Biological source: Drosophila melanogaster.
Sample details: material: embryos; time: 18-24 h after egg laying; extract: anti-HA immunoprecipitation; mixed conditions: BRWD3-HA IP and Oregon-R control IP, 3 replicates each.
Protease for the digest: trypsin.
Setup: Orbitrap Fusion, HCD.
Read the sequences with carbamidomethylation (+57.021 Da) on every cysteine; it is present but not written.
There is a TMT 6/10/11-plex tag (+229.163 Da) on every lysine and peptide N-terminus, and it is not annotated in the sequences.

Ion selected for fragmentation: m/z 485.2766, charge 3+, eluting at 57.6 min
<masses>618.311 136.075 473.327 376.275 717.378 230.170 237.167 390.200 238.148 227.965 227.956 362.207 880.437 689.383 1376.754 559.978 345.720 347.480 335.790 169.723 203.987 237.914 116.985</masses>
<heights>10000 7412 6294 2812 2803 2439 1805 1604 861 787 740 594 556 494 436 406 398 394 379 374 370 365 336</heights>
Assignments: 376.28 = y1 +K | 473.33 = y2 +P | 237.17 = y2 2+ | 390.20 = b1 +C | 618.31 = b3 +ID | 717.38 = b4 +V | 880.44 = b5 +Y | 362.21 = a1 | 689.38 = a4 | 136.08 = immonium Y | 230.17 = whole tag
Likeliest peptide: CIDVYTPK (almost certain)
Formula: C60[13C]8H110N12[15N]2O18S | Bond coverage: 6 of 7 | Measured neutral mass: 1452.808 Da